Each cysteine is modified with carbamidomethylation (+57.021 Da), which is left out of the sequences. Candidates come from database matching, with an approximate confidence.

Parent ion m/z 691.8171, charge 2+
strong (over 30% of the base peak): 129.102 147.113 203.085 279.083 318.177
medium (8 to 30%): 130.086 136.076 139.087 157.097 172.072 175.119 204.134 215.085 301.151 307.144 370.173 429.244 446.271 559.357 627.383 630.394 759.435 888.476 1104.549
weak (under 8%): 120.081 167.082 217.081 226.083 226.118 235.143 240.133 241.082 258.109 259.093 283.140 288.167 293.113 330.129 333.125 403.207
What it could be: {"M(ox)MSEEEALKNGK": "tentative", "MM(ox)SEEEALKNGK": "tentative"}
The fragments leave the site open.
Protein's organism: Treponema denticola | Observed mass: 1381.620 Da
Matched peaks for the leading candidate: 129.102 -> y1-18 | 130.086 -> y1-17 | 147.113 -> y1 | 204.134 -> y2 | 215.085 -> b2-64 | 279.083 -> b2 | 301.151 -> y3-17 | 318.177 -> y3 | 330.129 -> int EEA | 429.244 -> y4-17 | 446.271 -> y4 | 559.357 -> y5 | 630.394 -> y6 | 759.435 -> y7 | 888.476 -> y8 | 1104.549 -> y10

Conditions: organism=Treponema denticola ATCC 35405. Digestion was done with trypsin. Acquisition instrument: Q Exactive.